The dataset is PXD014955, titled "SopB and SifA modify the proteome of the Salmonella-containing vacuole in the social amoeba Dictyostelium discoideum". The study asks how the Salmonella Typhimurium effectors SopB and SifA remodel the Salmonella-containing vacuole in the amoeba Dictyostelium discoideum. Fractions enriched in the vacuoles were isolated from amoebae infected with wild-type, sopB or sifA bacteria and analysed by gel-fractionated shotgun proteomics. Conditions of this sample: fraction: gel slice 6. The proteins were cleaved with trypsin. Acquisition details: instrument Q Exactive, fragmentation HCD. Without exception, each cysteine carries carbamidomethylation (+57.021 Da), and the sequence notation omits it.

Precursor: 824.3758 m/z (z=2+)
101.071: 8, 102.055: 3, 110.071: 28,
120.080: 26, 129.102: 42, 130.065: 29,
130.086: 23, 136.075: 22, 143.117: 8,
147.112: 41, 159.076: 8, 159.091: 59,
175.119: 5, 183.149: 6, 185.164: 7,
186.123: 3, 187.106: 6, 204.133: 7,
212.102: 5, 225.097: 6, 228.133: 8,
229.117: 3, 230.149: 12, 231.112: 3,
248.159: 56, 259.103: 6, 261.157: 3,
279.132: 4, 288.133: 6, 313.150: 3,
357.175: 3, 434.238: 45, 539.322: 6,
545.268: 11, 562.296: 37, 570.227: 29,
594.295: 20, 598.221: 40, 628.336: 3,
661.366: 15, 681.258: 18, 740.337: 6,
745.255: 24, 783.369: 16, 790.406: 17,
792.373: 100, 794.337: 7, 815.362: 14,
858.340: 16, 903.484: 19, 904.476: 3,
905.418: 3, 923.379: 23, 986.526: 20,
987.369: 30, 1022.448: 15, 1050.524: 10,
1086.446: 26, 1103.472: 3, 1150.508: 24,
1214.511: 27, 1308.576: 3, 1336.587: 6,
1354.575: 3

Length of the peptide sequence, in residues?
It has 13 residues.

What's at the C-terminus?
K (lysine).

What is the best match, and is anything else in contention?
{"[-17.0265]-QFSDHM[+15.9949]IEVQWTK": "firm"}

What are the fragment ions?
101.071: imm. Q
102.055: imm. E
110.071: imm. H
120.080: imm. F
129.102: y1-H2O+
130.086: y1-NH3+
147.112: y1+
159.091: imm. W
228.133: VQ internal
229.117: EV internal
230.149: y2-H2O+
231.112: a2+
248.159: y2+
259.103: b2+
288.133: WT internal
357.175: EVQ internal
434.238: y3+
545.268: y4-NH3+
562.296: y4+
570.227: a5+
594.295: y9++
598.221: b5+
661.366: y5+
681.258: b6-CH4SO+
745.255: b6+
790.406: y6+
792.373: p-CH4SO++
815.362: p-H2O++
858.340: b7+
903.484: y7+
923.379: b8-CH4SO+
986.526: y8-CH4SO+
1022.448: b9-CH4SO+
1050.524: y8+
1086.446: b9+
1150.508: b10-CH4SO+
1214.511: b10+
1336.587: b11-CH4SO+

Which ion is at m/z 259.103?
m/z 259.103 = b2+; the first 2 residues (QF), charge 1+.

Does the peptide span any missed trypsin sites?
No missed sites.

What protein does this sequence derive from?
Branched-chain-amino-acid aminotransferase (bcaA, Q54N47, Dictyostelium discoideum), residues 44 to 56.